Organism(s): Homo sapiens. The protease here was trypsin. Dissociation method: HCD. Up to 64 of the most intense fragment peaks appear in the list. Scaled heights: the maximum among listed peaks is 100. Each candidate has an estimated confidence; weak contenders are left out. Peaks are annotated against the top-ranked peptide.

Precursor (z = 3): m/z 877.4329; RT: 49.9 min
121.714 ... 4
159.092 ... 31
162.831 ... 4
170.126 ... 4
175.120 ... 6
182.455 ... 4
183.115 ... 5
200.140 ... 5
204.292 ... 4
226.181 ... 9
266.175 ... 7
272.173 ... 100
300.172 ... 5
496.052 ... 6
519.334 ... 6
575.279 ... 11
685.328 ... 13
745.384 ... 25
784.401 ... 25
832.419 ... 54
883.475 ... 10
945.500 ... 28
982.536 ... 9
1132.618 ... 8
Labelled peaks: [(175.120, "y1 +R"), (272.173, "y2 +P"), (575.279, "y5 +TSD"), (745.384, "y7 +GL"), (832.419, "y8 +S"), (945.500, "y9 +L"), (685.328, "b6"), (784.401, "b7 +V"), (883.475, "b8 +V"), (982.536, "b9 +V"), (300.172, "internal WL"), (159.092, "W immonium")]
Candidate: SHEFALVVVN[+0.9840]DDTAWLSGLTSDPR
Confidence: 0.75
Competing matches: SHEFALVVVNDDTAWLSGLTSDPR isolated at M+1 0.10
The extra dalton could be deamidation or an isotope peak.
Species: Homo sapiens; Precursor neutral mass: 2629.277 Da